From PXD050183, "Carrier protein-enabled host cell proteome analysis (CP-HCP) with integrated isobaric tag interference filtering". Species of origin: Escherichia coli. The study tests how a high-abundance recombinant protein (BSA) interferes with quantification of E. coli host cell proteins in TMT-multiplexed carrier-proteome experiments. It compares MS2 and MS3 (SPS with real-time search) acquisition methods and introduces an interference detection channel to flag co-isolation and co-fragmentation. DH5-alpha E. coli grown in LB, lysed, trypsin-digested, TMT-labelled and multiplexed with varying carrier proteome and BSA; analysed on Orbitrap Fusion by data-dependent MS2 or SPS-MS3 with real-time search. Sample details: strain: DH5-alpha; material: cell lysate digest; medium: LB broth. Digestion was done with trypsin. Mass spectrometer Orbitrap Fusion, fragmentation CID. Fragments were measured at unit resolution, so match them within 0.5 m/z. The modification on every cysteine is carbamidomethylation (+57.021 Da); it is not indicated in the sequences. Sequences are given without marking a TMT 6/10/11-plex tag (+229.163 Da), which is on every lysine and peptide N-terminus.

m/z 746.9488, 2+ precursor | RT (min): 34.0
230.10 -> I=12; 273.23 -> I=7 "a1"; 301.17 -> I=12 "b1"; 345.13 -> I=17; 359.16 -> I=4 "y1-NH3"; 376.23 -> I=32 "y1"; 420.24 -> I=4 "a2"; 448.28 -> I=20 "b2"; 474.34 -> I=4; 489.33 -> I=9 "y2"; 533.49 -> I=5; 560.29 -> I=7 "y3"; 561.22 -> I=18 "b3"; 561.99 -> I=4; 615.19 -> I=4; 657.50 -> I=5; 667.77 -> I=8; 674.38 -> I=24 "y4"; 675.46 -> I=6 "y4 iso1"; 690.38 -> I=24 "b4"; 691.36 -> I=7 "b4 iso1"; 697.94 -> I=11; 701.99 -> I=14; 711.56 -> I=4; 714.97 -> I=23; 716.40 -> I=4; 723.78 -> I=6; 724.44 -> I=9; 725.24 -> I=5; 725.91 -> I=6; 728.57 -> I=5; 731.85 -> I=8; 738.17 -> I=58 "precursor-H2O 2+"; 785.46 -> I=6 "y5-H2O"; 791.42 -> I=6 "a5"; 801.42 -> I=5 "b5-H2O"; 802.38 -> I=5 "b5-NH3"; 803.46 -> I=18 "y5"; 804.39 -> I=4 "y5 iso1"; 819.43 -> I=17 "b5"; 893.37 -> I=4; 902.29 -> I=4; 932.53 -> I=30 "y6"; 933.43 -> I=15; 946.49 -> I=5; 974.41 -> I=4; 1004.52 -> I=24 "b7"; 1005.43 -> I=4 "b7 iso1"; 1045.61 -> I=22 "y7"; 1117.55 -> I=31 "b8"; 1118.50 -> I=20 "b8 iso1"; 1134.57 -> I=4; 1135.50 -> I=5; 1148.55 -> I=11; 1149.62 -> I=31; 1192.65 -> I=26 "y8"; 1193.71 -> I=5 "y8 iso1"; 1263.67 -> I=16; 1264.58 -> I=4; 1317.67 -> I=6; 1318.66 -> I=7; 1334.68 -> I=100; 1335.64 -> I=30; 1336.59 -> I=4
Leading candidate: AFIEENALK - 99%
Mods: only the fixed ones
Elemental formula: C63[13C]8H115N13[15N]2O19
Mass error: +8.5 ppm
Intensity explained: 53%
Bonds covered: 8 of 8
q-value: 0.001
Protein match: DNA gyrase subunit B (gyrB, P0AES7)
Protein positions: 790-798
Precursor neutral mass: 1491.883 Da
Order not fixed by the main ion series: none